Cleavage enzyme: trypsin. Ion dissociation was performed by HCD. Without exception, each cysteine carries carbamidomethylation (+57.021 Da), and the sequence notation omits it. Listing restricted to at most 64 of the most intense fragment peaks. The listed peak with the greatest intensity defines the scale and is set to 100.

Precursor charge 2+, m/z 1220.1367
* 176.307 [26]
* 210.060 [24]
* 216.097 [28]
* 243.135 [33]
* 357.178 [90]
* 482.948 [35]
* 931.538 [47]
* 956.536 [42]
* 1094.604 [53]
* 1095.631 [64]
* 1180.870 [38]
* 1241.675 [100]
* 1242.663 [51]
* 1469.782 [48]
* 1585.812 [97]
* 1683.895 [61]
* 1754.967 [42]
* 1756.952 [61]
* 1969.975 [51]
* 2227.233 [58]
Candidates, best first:
1. LENINTAVDDIFYAGTGMLLLR (0.90)
Theoretical neutral mass: 2438.2515 Da
Error: +3.0 ppm
Bond coverage: 7 of 21
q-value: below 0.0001
Precursor neutral mass: 2438.259 Da
Order not fixed by the main ion series: L1-E2, I4-A7, V8-D9, D10-I11, A14-R22
Marked peaks:
* 1241.675 = y11
* 357.178 = b3
* 1683.895 = y15
* 1094.604 = y10
* 1469.782 = y13
* 931.538 = y9
* 243.135 = b2
* 216.097 = int(NT)